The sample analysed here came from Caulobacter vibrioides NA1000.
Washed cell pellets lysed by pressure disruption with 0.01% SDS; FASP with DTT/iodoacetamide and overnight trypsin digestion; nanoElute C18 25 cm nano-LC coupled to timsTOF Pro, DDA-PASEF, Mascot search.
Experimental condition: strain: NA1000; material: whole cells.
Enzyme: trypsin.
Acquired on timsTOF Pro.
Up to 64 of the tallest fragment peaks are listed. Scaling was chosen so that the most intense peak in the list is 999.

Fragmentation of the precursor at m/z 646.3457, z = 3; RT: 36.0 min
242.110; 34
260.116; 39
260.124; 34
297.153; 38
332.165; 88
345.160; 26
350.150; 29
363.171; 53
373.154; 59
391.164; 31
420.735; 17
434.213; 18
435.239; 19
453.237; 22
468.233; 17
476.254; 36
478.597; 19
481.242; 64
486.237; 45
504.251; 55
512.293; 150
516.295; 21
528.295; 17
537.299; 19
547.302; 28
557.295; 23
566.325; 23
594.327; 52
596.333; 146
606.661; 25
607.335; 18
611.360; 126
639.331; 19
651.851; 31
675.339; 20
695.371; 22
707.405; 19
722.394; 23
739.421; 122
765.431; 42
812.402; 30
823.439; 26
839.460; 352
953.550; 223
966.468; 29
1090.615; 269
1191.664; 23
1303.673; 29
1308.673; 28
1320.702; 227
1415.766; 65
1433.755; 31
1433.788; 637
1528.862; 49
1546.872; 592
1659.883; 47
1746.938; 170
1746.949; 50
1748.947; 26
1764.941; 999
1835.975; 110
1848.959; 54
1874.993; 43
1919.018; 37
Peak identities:
y4	512.29
y5	611.36
y6	739.42
y7^2+	420.74
y8	953.55
y9	1090.62
y10	1191.66
y10^2+	596.33
y11	1320.70
y12	1433.79
y13	1546.87
y14^2+	839.46
y15	1764.94
y16	1835.98
b3	260.12
b4	391.16
b5	504.25
y6-NH3	722.39
y7-NH3	823.44
y9-NH3^2+	537.30
y11-NH3	1303.67
y11-H2O^2+	651.85
y12-H2O	1415.77
y13-H2O	1528.86
y13-NH3^2+	765.43
y14-H2O	1659.88
y15-H2O	1746.94
b3-H2O	242.11
b4-H2O	373.15
b5-H2O	486.24
b9-H2O	966.47
b12-H2O	1308.67
a4	363.17
a5	476.25
int(SMI)	332.17
int(LETH)	481.24
Putative IDs:
#1 TASMILETHLTQVSHLR: secure, 99%
Modifications: none; Molecular formula: C83H141N25O26S; Monoisotopic mass: 1936.0200 Da; Precursor error: -2.5 ppm; Bonds covered: 13 of 16; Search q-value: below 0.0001; Source protein: DUF2125 domain-containing protein (CCNA_02304, A0A0H3CBR5); Location: 215-231; Protein's organism: Caulobacter vibrioides; Neutral mass: 1936.015 Da; Order not shown by the fragments: S14-R17